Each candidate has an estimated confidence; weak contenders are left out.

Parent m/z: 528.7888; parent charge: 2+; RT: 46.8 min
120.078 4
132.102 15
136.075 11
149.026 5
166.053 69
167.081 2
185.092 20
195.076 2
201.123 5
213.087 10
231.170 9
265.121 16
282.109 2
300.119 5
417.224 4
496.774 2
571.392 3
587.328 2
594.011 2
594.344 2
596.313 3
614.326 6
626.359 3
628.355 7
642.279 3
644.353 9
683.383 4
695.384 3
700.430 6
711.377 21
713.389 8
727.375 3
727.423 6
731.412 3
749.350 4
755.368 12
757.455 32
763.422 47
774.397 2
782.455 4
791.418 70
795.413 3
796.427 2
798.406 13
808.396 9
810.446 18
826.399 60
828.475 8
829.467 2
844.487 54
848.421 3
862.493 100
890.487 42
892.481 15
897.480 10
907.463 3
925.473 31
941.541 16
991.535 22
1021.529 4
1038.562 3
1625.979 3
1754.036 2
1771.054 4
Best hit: DPSGERLAVL, probability 0.99
Modified residues: none
Precursor error: +1.8 ppm
Backbone bonds with an ion: 9 of 9
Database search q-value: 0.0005
From protein: Aladin (AAAS, Q9NRG9)
Protein's organism: Homo sapiens
Peaks accounted for:
120.078 4 unknown
132.102 15 y1
136.075 11 unknown
149.026 5 unknown
166.053 69 unknown
167.081 2 unknown
185.092 20 a2
195.076 2 b2-18
201.123 5 unknown
213.087 10 b2
231.170 9 y2
265.121 16 unknown
282.109 2 b3-18
300.119 5 b3
417.224 4 unknown
496.774 2 unknown
571.392 3 y5
587.328 2 unknown
594.011 2 unknown
594.344 2 unknown
596.313 3 unknown
614.326 6 unknown
626.359 3 unknown
628.355 7 unknown
642.279 3 b6
644.353 9 unknown
683.383 4 unknown
695.384 3 unknown
700.430 6 y6
711.377 21 unknown
713.389 8 unknown
727.375 3 a7
727.423 6 unknown
731.412 3 unknown
749.350 4 unknown
755.368 12 b7
757.455 32 y7
763.422 47 unknown
774.397 2 unknown
782.455 4 unknown
791.418 70 unknown
795.413 3 unknown
796.427 2 unknown
798.406 13 a8
808.396 9 b8-18
810.446 18 unknown
826.399 60 b8
828.475 8 unknown
829.467 2 unknown
844.487 54 y8
848.421 3 unknown
862.493 100 unknown
890.487 42 unknown
892.481 15 unknown
897.480 10 a9
907.463 3 b9-18
925.473 31 b9
941.541 16 y9
991.535 22 unknown
1021.529 4 unknown
1038.562 3 unknown
1625.979 3 unknown
1754.036 2 unknown
1771.054 4 unknown
Another precursor seems to contribute: YPRLGGFVM[Oxidation] (2+, m/z 528.27): y1 166.053 | y2 265.121 | b3 417.224 | b5 587.328 | b6 644.353 | b7 791.418 | y7 795.413 | b8 890.487

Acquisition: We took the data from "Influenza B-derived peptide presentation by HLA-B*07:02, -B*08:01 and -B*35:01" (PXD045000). The sample was sourced from Homo sapiens. The sample: strain: C1R.B*07:02; material: B-lymphoblastoid cells; genotype: transfected with HLA-B*07:02; treatment: uninfected; extract: HLA class I peptides immunopurified with W6/32 antibody; fraction: pool 7. Was there a digestion step? No, the peptides were measured without protease treatment. Instrument | Q Exactive.